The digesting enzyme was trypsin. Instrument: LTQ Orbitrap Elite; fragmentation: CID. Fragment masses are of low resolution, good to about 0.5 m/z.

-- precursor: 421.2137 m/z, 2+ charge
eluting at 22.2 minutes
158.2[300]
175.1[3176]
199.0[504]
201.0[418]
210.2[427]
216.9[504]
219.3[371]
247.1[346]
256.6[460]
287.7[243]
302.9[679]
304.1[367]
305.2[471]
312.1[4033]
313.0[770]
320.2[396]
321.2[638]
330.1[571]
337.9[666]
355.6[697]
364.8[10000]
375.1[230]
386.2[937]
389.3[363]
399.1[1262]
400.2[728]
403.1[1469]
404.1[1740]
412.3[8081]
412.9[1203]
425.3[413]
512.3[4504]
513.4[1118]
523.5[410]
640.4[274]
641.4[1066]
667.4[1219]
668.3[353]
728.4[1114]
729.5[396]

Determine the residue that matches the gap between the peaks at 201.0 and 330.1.
A difference of 129.1 is observed; it matches glutamate (E), residue mass 129.0.

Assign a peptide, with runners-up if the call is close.
#1 [+42.0106]-ASESLHR: secure

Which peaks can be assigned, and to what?
y1: 175.1
y2: 312.1
y3: 425.3
y4: 512.3
y4(2+): 256.6
y5: 641.4
y5(2+): 321.2
y6: 728.4
y6(2+): 364.8
b2: 201.0
b3: 330.1
b6: 667.4
y1-17: 158.2
b4-18: 399.1
precursor-18(2+): 412.3
y4+i: 513.4
b6+i: 668.3
y6+i: 729.5

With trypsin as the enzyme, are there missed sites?
No, none.

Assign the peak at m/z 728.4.
mz=728.4; ion=y6; description=the last 6 residues (SESLHR), charge 1+

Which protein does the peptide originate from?
Phosphoribosylformylglycinamidine synthase (purL, A0A1E7YRE4), residues 2 to 8.

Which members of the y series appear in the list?
y1, y2, y3, y4, y5 and y6.